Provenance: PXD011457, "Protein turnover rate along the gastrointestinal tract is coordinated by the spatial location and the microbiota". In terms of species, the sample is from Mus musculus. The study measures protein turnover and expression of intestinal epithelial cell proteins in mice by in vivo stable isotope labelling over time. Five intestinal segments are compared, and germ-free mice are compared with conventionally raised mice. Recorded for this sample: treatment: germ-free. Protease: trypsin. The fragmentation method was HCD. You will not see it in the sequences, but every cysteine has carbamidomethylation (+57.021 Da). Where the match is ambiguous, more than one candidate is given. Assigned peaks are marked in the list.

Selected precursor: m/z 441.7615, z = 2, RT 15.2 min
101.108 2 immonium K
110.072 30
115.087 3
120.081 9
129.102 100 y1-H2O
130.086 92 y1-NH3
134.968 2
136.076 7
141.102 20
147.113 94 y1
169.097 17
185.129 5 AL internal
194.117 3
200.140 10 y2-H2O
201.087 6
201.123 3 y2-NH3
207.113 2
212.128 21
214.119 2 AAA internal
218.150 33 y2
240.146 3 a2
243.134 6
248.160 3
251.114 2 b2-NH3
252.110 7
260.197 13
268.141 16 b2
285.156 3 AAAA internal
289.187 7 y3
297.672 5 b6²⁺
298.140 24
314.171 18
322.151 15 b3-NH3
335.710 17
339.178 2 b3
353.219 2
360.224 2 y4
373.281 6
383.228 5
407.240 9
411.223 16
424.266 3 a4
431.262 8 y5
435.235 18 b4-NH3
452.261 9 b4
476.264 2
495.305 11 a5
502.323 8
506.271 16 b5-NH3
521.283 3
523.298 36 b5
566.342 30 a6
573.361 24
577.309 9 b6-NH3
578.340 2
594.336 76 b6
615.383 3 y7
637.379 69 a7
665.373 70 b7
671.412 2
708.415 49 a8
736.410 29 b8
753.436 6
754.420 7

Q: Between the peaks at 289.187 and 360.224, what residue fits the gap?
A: The observed gap, 71.037, agrees with the residue mass of alanine (A), 71.037.

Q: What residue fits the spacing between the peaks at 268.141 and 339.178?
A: Subtraction gives 71.037, which matches the residue mass of alanine (A) (71.037).

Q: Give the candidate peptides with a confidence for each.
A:
1) [Gln->pyro-Glu]-QRALAAAAK 99%

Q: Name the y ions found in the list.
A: y1, y2, y3, y4, y5 and y7.

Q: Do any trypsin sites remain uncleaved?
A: It contains 1, located after R2.